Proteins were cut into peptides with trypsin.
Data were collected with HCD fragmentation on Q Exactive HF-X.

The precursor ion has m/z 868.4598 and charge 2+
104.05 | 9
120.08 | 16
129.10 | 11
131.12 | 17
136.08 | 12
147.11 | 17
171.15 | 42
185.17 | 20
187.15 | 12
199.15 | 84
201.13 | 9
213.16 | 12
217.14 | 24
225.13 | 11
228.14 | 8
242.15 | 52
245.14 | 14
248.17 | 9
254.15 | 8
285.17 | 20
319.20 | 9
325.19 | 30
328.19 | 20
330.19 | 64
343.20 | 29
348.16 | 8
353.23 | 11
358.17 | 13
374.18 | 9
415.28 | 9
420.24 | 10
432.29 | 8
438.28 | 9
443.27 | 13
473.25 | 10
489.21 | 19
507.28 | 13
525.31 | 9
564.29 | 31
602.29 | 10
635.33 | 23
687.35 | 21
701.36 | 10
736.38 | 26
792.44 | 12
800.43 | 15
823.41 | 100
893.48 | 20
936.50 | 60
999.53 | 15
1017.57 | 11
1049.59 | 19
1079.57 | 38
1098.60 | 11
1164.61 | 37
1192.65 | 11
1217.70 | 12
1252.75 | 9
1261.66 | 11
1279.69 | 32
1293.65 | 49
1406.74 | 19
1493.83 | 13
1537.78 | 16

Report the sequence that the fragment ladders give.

Charge 2+ and m/z 868.4598 put the neutral mass of the precursor at 1734.905 Da.

Take water plus a proton (19.018) as the start and read the y series from the C-terminus:
y1 147.11: +128.09 = K
y3 420.24: +273.13 = a gap that may be C(+57.02) + L/I, or S + W (this step gives no order)
y5 564.29: +144.05 = a gap that may be G + S (this step gives no order)
y6 635.33: +71.04 = A
y7 736.38: +101.05 = T
y8 823.41: +87.03 = S
y9 936.50: +113.09 = L/I
y10 1049.59: +113.09 = L/I
y11 1164.61: +115.02 = D
y12 1293.65: +129.04 = E
y13 1406.74: +113.09 = L/I
y14 1537.78: +131.04 = M
Intact peptide (MH+) less the final y ion: 198.13 = maybe V + V

Starting from a proton (1.007), the b series reads from the N-terminus:
b2 199.15: +198.14 = maybe V + V
b3 330.19: +131.04 = M
b4 443.27: +113.08 = L/I
b6 687.35: +244.08 = a gap that may be D + E, or M(+15.99) + P (this step gives no order)
b7 800.43: +113.08 = L/I

These singly charged ions give only part of the sequence: {198.14}MLEDLLSTA{144.05}{273.13}K. Mass does not tell L from I, so L stands for either.

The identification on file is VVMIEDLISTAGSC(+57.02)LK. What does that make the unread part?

- VV: calculated 198.137, observed 198.14
- GS: calculated 144.053, observed 144.05
- C(+57.02)L: calculated 273.115, observed 273.13
Calculated mass 1734.890 Da; observed 1734.905 Da.

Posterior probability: 90%
Identified fragments:
| m/z | ion |
|---|---|
| 104.05 | immonium M |
| 129.10 | y1-H2O |
| 147.11 | y1 |
| 171.15 | a2 |
| 199.15 | b2 |
| 201.13 | IS internal |
| 217.14 | MI-CO internal |
| 245.14 | MI internal |
| 330.19 | b3 |
| 358.17 | IED internal |
| 374.18 | MIE internal |
| 415.28 | a4 |
| 420.24 | y3 |
| 443.27 | b4 |
| 473.25 | VMIE internal |
| 489.21 | MIED internal |
| 564.29 | y5 |
| 635.33 | y6 |
| 687.35 | b6 |
| 736.38 | y7 |
| 800.43 | b7 |
| 823.41 | y8 |
| 936.50 | y9 |
| 1049.59 | y10 |
| 1164.61 | y11 |
| 1293.65 | y12 |
| 1406.74 | y13 |
| 1537.78 | y14 |